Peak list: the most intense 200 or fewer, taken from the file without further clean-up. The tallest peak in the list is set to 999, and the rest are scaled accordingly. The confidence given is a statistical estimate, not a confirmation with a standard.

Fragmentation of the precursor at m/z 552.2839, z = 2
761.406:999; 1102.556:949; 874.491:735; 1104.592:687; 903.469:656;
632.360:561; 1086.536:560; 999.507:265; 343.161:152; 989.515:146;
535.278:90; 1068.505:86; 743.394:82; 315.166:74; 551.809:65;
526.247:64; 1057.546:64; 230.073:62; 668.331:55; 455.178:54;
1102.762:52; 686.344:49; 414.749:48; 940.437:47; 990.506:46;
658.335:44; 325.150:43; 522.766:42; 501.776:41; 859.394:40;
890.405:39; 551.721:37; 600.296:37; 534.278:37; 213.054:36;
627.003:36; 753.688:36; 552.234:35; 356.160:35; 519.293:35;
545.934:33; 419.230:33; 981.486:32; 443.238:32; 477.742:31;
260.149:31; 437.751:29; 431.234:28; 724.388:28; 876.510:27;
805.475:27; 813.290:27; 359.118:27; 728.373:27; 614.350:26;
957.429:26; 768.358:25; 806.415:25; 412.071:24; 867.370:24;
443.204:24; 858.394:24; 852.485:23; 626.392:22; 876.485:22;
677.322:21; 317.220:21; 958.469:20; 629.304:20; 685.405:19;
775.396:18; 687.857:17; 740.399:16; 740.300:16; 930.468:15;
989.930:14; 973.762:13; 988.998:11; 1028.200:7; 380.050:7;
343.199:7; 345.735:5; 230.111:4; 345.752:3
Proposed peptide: NDLEK(hib)GDVK
Confidence: fairly high
Alternatives: NDLEKGDVK(hib) (very low)
These differ only in where the modification sits.
Mods: hydroxyisobutyrylation on K5
Chemical formula: C46H78N12O19
Calculated monoisotopic mass: 1102.5506 Da
Mass error: +2.4 ppm
Cleavages seen: 6 of 8
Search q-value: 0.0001
Protein match: Coatomer subunit beta (Copb1, Q9JIF7)
Residues: 28-36
Neutral mass: 1102.553 Da
Residues whose order the peaks leave open: G6-D7, V8-K9
Annotated peaks for the first candidate: 761.406 y6, 874.491 y7, 632.360 y5, 343.161 b3, 989.515 y8, 743.394 y6-H2O, 315.166 a3, 230.073 b2, 668.331 b5-H2O, 455.178 b4-NH3, 686.344 b5, 940.437 b8-NH3, 325.150 b3-H2O, 213.054 b2-NH3, 437.751 y7(2+), 614.350 y5-H2O, 858.394 b7, 343.199 y3-H2O

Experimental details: The sample originates from Mus musculus. Experimental condition: material: kidney. The digest was prepared with trypsin. Spectra from timsTOF Pro. Charge deconvolution was applied to those fragments whose charge was readable.